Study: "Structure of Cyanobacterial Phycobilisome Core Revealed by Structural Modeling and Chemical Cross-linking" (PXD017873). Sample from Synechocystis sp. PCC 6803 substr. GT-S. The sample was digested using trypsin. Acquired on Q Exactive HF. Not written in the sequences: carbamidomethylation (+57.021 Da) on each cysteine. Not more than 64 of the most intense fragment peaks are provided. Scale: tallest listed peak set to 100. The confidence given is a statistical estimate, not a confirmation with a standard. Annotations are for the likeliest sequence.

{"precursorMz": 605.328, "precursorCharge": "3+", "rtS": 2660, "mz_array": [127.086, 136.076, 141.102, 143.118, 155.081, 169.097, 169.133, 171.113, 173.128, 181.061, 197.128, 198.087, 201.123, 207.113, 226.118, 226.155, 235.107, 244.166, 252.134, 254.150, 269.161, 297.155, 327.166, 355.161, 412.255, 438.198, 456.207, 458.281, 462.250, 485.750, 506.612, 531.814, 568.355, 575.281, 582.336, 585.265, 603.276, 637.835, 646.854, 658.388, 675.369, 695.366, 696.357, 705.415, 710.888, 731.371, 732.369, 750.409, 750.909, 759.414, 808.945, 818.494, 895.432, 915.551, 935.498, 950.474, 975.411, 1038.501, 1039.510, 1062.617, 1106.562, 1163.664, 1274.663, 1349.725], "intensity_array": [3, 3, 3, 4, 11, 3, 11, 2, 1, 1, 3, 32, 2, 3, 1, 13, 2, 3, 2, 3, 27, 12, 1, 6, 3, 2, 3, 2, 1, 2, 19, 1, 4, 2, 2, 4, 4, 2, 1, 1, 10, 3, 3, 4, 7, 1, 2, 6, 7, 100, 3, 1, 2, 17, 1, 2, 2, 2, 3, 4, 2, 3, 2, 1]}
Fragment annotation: 244.166 y2, 412.255 y4, 568.355 y5, 705.415 y6, 818.494 y7, 915.551 y8, 458.281 y8++, 1062.617 y9, 531.814 y9++, 1163.664 y10, 582.336 y10++, 646.854 y11++, 1349.725 y12, 675.369 y12++, 710.888 y13++, 759.414 y14++, 506.612 y14+++, 808.945 y15++, 198.087 b2, 297.155 b3, 226.155 y2-H2O, 750.409 y14-H2O++, 269.161 a3, 141.102 int. PA-CO, 169.097 int. PA, 169.133 int. PV-CO, 197.128 int. PV, 226.118 int. PAG, 355.161 int. PAGE, 456.207 int. PAGET, 603.276 int. PAGETF, 750.909 y14-H2O++ 13C
Top hit: [Carbamyl]-GPVPAGETFPIHRPAPK (80%)